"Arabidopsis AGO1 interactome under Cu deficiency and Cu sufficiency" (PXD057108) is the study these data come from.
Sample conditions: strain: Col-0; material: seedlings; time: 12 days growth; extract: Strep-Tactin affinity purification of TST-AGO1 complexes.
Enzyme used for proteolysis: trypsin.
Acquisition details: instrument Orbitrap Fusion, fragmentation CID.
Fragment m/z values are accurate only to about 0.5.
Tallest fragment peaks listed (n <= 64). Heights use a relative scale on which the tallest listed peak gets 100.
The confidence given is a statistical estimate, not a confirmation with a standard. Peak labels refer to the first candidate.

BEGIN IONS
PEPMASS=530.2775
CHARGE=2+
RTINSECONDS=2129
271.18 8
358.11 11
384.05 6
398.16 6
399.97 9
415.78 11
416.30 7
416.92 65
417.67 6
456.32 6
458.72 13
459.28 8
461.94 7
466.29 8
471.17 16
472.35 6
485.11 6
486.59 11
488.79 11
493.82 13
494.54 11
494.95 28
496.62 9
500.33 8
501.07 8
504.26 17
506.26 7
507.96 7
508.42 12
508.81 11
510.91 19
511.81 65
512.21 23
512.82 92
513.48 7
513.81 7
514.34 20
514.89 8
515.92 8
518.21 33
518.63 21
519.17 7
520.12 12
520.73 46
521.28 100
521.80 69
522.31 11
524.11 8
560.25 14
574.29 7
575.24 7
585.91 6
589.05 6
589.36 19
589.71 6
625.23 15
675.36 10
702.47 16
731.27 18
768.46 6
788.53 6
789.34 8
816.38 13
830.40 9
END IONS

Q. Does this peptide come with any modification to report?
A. No, nothing to report.

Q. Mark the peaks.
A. b3 (358.11) | y7++ (415.78) | b4 (471.17) | b4 isotope (472.35) | y4 (518.21) | precursor-H2O++ (521.28) | y5 (589.36) | b6-H2O (625.23) | y6 (702.47) | y7 (830.40)

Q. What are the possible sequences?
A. NDQIATLER
P(correct): 98%

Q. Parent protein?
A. Kinesin-like protein KIN-7K, chloroplastic (KIN7K, F4J8L3), residues 687 to 695; it is shared, with other genes numbering 4.

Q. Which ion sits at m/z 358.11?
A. The peak at m/z 358.11 is b3: the first 3 residues (NDQ), charge 1+.

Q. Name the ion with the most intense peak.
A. The ion at m/z 521.28 is precursor-H2O++, corresponding to the whole peptide after loss of water.

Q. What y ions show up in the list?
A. y4, y5, y6 and y7.